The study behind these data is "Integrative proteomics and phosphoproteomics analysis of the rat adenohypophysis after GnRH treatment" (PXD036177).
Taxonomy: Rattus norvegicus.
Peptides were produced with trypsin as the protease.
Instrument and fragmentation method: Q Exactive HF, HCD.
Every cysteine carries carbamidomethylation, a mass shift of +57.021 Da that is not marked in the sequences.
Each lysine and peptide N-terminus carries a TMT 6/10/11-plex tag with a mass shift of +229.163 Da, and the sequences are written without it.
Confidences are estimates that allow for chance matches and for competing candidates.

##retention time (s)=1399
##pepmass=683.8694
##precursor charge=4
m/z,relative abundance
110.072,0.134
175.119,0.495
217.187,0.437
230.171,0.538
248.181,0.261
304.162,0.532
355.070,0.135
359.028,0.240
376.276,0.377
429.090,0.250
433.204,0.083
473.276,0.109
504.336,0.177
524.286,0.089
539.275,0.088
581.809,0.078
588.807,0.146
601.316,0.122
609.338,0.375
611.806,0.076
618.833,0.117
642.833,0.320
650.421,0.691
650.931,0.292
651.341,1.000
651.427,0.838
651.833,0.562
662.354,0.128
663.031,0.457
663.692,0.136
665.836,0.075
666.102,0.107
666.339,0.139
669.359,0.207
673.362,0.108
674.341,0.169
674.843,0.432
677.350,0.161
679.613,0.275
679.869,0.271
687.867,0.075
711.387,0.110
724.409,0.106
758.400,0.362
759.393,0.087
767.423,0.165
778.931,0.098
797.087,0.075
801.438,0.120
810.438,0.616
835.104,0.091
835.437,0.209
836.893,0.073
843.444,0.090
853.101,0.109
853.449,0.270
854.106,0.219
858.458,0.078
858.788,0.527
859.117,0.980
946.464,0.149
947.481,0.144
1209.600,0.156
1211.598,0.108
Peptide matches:
  NQEQMKPLEEKQEEER (confidence 0.99)
Modified residues: only the fixed ones
Chemical formula: C107[13C]12H197N28[15N]3O39S
Monoisotopic mass: 2731.4419 Da
Precursor mass error: +2.4 ppm
Backbone bonds with an ion: 9 of 15
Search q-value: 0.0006
Source protein: 26S proteasome regulatory subunit 4 (Psmc1, P62193)
Position in protein: 81-96
Species: Rattus norvegicus
Neutral mass: 2731.448 Da
Peak annotations: 175.119 y1, 304.162 y2, 433.204 y3, 524.286 y6++, 588.807 y7++, 758.400 y10++, 711.387 y13+++, 797.087 y15+++, 601.316 b3, 609.338 b6++, 778.931 b9++, 843.444 b10++, 724.409 b12+++, 767.423 b13+++, 810.438 b14+++, 853.449 b15+++, 679.613 prec-NH3++++, 230.171 tag ion, 679.869 prec-NH3++++ isotope